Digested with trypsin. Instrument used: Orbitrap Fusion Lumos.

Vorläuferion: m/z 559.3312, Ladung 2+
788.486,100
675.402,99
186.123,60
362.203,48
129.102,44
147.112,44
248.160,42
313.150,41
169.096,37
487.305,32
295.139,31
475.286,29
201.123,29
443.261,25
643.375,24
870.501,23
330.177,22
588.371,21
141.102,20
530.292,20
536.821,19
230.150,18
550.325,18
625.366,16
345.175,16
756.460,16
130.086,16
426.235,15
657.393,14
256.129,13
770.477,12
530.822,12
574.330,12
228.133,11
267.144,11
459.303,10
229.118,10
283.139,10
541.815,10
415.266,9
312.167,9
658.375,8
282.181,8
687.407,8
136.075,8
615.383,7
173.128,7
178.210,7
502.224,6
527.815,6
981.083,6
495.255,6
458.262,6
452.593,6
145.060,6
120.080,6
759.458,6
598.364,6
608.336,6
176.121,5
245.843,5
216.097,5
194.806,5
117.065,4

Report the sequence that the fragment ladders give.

Precursor record: m/z 559.3312 | charge 2+ | neutral mass 1116.648 Da.

y ladder as read from the C-terminus, with water plus a proton (19.018) as the base:
y1 147.112: +128.094 = K
y2 248.160: +101.048 = T
y3 362.203: +114.043 = N
y4 475.286: +113.083 = L/I
y5 588.371: +113.085 = L/I
y6 675.402: +87.031 = S
y7 788.486: +113.084 = L/I
From the last y ion up to MH+: 329.17 = a stretch that the mass alone does not identify

b ions in order from the N-terminus, measured from a proton (1.007):
b2 145.060: +144.053 = a mass that would fit G + S
b3 330.177: +185.117 = K(+57.02)
b4 443.261: +113.084 = L/I
b5 530.292: +87.031 = S
b6 643.375: +113.083 = L/I
b7 756.460: +113.085 = L/I
b8 870.501: +114.041 = N
(MH+ - H2O) less the final b ion: 229.14 = a mass that would fit K + T

From these steps alone: [gap 144.053]K[Carbamidomethyl]LSLLNTK. Leu and Ile weigh the same, so both are written L.

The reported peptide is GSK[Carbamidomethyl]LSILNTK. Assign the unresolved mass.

GS weighs 144.053, for the gap of 144.053.
Its calculated mass is 1116.650 Da, and the precursor gives 1116.648.

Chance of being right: 0.90
Interpreted peaks:
m/z 788.486: y7
m/z 675.402: y6
m/z 362.203: y3
m/z 129.102: y1-H2O
m/z 147.112: y1
m/z 248.160: y2
m/z 313.150: b3-NH3
m/z 487.305: y8++
m/z 475.286: y4
m/z 201.123: internal LS
m/z 443.261: b4
m/z 643.375: b6
m/z 870.501: b8
m/z 330.177: b3
m/z 588.371: y5
m/z 530.292: b5
m/z 230.150: y2-H2O
m/z 550.325: p-H2O++
m/z 625.366: b6-H2O
m/z 345.175: y3-NH3
m/z 756.460: b7
m/z 130.086: y1-NH3
m/z 426.235: b4-NH3
m/z 657.393: y6-H2O
m/z 770.477: y7-H2O
m/z 530.822: y9++
m/z 228.133: internal LN
m/z 415.266: a4
m/z 312.167: b3-H2O
m/z 658.375: y6-NH3
m/z 615.383: a6
m/z 173.128: internal LS-CO
m/z 458.262: y4-NH3
m/z 145.060: b2
m/z 216.097: internal NT
m/z 117.065: a2